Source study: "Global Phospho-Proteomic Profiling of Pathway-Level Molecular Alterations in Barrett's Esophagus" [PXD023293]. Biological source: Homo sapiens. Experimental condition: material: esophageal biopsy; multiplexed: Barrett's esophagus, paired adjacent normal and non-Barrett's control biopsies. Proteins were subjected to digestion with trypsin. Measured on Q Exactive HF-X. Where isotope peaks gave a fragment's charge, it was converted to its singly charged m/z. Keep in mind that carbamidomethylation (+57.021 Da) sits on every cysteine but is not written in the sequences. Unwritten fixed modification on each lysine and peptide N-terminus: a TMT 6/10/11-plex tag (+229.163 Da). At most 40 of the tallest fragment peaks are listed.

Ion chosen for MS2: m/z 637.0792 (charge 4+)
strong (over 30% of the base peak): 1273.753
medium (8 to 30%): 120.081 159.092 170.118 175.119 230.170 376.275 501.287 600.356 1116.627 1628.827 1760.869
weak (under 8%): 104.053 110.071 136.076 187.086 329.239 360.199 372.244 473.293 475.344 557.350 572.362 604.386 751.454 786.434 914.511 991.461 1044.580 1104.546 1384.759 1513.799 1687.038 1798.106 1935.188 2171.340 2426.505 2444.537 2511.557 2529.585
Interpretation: AAEVWMDEFKELYYHR [firm]
Mods: only the fixed ones; Elemental formula: C113[13C]8H175N25[15N]2O31S; Theoretical neutral mass: 2544.2877 Da; Matched intensity: 40%; Source protein: Polypeptide N-acetylgalactosaminyltransferase 12 (GALNT12, Q8IXK2); Location: 383-398; Protein's organism: Homo sapiens; Measured neutral mass: 2544.288 Da
Annotation: 104.053 imm M | 110.071 imm H | 120.081 imm F | 136.076 imm Y | 159.092 imm W | 175.119 y1 | 230.170 tag ion | 372.244 b2 | 473.293 a3 | 501.287 b3 | 572.362 a4 | 600.356 b4 | 786.434 b5 | 1384.759 y8 | 1513.799 y9 | 1628.827 y10